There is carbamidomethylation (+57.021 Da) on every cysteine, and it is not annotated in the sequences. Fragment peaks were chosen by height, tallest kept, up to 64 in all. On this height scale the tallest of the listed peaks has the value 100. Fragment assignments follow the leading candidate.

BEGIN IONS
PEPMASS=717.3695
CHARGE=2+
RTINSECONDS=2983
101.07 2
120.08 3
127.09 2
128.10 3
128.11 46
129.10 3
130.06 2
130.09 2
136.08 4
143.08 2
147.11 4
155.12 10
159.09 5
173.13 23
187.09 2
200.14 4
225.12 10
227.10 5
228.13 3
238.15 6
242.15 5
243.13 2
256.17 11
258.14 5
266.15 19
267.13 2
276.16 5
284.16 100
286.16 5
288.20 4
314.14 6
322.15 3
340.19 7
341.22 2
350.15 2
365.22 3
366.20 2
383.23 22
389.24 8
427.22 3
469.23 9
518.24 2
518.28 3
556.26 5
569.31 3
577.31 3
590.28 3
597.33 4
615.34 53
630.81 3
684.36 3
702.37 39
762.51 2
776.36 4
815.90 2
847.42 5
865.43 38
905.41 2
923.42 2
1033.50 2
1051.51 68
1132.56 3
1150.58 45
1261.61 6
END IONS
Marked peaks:
ion	m/z
y1	147.11
y2	276.16
y3	389.24
y4	518.28
y5	615.34
y6	702.37
y7	865.43
y8	1051.51
y9	1150.58
b2	284.16
b3	383.23
b4	569.31
y1-H2O	129.10
y1-NH3	130.09
y2-H2O	258.14
y5-H2O	597.33
y6-H2O	684.36
y7-H2O	847.42
y8-H2O	1033.50
y9-H2O	1132.56
y10-NH3	1261.61
y10-H2O^2	630.81
b2-H2O	266.15
b2-NH3	267.13
b3-H2O	365.22
b3-NH3	366.20
a1	128.11
a2	256.17
internal QV-CO	200.14
internal EL-H2O	225.12
internal PE	227.10
internal QV	228.13
internal EL	243.13
internal VW	286.16
internal SPE	314.14
internal WY-CO	322.15
internal PEL	340.19
internal WY	350.15
internal SPEL	427.22
internal PELE	469.23
immonium Q	101.07
immonium Y	136.08
immonium W	159.09
Putative peptide: [Acetyl]-LQVWYSPELEK
Match probability: 70%
Not ruled out: anything else (30%)
Neutral mass: 1432.724 Da

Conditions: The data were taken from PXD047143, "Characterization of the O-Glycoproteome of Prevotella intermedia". Derived from Prevotella intermedia ATCC 25611 = DSM 20706. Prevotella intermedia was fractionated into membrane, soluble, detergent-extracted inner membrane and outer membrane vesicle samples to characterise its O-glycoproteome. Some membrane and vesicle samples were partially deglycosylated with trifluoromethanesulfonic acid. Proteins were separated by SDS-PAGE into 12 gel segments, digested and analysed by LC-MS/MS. Sample conditions: strain: ATCC 25611. The protease here was trypsin. Analysis was carried out on Orbitrap Fusion Lumos.